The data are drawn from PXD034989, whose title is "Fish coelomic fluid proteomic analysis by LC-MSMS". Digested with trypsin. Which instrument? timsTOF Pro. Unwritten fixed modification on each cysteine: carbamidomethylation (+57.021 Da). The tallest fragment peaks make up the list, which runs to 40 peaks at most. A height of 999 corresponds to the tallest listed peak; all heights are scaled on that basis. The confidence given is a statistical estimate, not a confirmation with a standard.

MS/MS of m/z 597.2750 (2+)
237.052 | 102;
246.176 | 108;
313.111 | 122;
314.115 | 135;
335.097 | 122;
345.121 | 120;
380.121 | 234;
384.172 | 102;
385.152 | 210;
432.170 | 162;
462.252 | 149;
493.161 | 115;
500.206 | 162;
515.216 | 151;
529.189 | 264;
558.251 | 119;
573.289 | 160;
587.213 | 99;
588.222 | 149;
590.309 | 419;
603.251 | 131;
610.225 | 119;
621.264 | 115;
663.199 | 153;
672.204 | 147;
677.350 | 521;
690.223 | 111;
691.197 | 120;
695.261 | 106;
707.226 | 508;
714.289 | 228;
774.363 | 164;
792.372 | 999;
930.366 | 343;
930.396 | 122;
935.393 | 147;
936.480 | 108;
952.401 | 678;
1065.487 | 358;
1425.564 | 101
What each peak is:
mz,ion
792.37,y7
952.40,y8
677.35,y6
590.31,y5
1065.49,y9
930.37,b8-18
714.29,b6-18
385.15,b3-17
774.36,y7-18
432.17,internal DSQT
573.29,y5-17
462.25,y4
935.39,y8-17
246.18,y2
384.17,b3-18
587.21,b5-17
Possible peptides:
#1 QICDSQTDVK (99%)
Elemental formula: C47H80N14O20S; Error: -3.3 ppm; Cleavages seen: 7 of 9; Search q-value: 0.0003; Precursor neutral mass: 1192.535 Da